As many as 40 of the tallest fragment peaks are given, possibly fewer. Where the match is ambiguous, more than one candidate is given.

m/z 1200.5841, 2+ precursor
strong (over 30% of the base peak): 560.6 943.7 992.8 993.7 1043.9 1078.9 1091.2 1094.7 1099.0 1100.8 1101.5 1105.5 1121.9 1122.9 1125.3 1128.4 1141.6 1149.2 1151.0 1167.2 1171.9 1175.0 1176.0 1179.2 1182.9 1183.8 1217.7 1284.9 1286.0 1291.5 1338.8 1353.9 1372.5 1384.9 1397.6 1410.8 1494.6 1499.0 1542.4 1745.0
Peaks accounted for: 560.6 y5, 992.8 y9, 1121.9 y10 +E, 1284.9 y11 +Y, 1499.0 y13 +DV, 1043.9 y18++, 1100.8 y19++ +N, 993.7 y9 13C
Candidate peptides:
1. SINPVFEDDVYEYLGVENAVK: 0.90
Modifications: none
Chemical formula: C109H162N24O37
Error: +0.2 ppm
Bond coverage: 7 of 20
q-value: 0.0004

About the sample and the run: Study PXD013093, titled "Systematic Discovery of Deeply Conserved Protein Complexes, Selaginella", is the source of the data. Sample source (organism): Selaginella moellendorffii. Sample details: run type: fraction series; material: green tissue; extract: native protein extract, size exclusion chromatography; fraction: SEC fraction 33. Digestion enzyme: trypsin. The spectra were recorded on Orbitrap Fusion Lumos. Fragments were measured at unit resolution, so match them within 0.5 m/z.